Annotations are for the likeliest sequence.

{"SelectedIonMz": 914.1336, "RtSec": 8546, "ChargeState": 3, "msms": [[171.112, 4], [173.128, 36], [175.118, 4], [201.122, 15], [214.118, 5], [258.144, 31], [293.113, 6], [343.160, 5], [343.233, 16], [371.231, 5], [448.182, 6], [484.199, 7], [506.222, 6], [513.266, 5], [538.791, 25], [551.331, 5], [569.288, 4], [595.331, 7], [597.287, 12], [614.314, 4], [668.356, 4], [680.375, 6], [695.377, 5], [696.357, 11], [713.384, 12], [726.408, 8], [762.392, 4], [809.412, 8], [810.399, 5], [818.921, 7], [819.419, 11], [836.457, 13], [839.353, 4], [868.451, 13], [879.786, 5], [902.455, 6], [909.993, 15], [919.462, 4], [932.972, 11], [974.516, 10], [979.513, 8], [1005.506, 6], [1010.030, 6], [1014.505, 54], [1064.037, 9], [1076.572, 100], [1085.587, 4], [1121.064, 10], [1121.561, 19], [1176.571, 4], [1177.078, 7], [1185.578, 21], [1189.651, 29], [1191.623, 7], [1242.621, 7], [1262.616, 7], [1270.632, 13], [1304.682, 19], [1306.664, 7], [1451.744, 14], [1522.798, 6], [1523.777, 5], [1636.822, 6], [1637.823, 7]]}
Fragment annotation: internal-LG 171.112 | a2 173.128 | y1 175.118 | b2 201.122 | internal-NV 214.118 | b3 258.144 | internal-YE 293.113 | internal-ENV 343.160 | a4 343.233 | b4 371.231 | internal-NAFD 448.182 | internal-ENVY 506.222 | y9++ 538.791 | y4 551.331 | y10++ 595.331 | b6-NH3 597.287 | b6 614.314 | y5 680.375 | b7-H2O 695.377 | b7-NH3 696.357 | b7 713.384 | y6 809.412 | y14-NH3++ 810.399 | y14++ 818.921 | y14++ 13C 819.419 | y15++ 868.451 | y16++ 932.972 | y8 979.513 | y17++ 1014.505 | y18++ 1064.037 | y9 1076.572 | y19++ 1121.064 | y19++ 13C 1121.561 | y20-H2O++ 1176.571 | y20-NH3++ 1177.078 | y20++ 1185.578 | y10 1189.651 | y22++ 1270.632 | y11 1304.682 | y12 1451.744 | y13 1522.798 | y14 1636.822 | y14 13C 1637.823
Leading candidate: SLGIENVYEVNAFDLPGLEETFKR
How sure: confident, 99%
Alternative assignments: none in contention
Chemical formula: C124H190N30O40; Monoisotopic mass: 2739.3756 Da; Precursor error: +1.2 ppm; Bond coverage: 19 of 23; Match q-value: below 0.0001; From protein: Putative indolepyruvate ferredoxin oxidoreductase, alpha subunit (CLOSTASPAR_05071, C0D724); Residues: 369-392; Organism: [Clostridium] asparagiforme; Observed mass: 2739.379 Da; Order taken from the database: S1-L2, G17-L18, T21-K23

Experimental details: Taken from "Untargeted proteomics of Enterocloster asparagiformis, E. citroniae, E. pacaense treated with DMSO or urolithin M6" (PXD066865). Experimental condition: material: cell lysate; treatment: vehicle (DMSO); time: 4 h. The protein sample was treated with trypsin for digestion. Instrument = Orbitrap Fusion.